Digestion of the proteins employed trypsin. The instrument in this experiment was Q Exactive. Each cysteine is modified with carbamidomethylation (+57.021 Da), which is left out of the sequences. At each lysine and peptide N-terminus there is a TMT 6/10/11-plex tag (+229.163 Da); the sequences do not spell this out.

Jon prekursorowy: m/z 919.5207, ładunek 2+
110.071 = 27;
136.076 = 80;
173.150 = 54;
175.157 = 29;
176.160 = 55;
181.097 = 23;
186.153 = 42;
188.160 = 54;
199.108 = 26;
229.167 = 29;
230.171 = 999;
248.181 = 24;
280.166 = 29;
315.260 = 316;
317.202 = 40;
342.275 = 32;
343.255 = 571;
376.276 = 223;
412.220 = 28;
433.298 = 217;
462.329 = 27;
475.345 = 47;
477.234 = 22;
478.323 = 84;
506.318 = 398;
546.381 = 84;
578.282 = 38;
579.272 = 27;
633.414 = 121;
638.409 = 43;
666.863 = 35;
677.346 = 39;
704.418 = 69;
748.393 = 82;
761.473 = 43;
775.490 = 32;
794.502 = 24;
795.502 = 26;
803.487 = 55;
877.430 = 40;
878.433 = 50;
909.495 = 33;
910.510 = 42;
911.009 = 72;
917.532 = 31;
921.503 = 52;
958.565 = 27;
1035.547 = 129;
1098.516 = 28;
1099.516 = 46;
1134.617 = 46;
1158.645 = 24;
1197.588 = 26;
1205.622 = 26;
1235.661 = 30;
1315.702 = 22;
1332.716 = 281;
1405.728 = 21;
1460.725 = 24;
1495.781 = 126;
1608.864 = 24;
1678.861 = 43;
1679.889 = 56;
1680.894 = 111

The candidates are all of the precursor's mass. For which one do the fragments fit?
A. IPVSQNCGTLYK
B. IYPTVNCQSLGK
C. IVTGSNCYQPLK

(B)

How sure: 99%
Peaks accounted for:
mz,ion
230.171,cleaved tag
343.255,b1
506.318,b2
315.260,a1
1332.716,y10
376.276,y1
433.298,y2
1035.547,y7
1495.781,y11
633.414,y4
478.323,a2
546.381,y3
748.393,y11++
136.076,Imm-Y
911.009,prec-NH3++
704.418,b4
803.487,b5
921.503,y6
1134.617,y8
761.473,y5
910.510,prec-H2O++
666.863,y10++
775.490,a5
917.532,b6
1235.661,y9
412.220,internal-PTVN
1205.622,b8
199.108,internal-PT
181.097,internal-PT-H2O
1405.728,b10